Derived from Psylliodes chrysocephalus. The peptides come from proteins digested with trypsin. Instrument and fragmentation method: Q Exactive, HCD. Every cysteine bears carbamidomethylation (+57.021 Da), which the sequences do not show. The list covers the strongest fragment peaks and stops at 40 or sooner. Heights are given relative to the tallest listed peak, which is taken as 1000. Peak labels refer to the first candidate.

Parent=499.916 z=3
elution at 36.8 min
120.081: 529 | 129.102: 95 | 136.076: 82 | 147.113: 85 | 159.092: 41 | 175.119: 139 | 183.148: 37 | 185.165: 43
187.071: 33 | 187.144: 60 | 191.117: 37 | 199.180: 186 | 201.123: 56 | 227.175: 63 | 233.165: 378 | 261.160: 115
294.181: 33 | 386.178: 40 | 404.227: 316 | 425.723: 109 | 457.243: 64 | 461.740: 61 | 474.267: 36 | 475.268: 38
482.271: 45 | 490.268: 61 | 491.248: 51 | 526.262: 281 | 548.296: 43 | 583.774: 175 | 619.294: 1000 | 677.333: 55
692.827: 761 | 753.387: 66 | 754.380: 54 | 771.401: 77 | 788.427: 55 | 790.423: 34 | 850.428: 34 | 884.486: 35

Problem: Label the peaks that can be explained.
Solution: 175.12: y1 | 404.23: y6²⁺ | 461.74: y7²⁺ | 526.26: y8²⁺ | 583.77: y9²⁺ | 619.29: y10²⁺ | 692.83: y11²⁺ | 261.16: b2 | 548.30: y4-NH3 | 677.33: y5-NH3 | 790.42: y6-NH3 | 233.17: a2 | 187.07: int. AD | 120.08: Imm-F

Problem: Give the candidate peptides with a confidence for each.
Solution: IFADEDLEFSRR
Match confidence: 0.99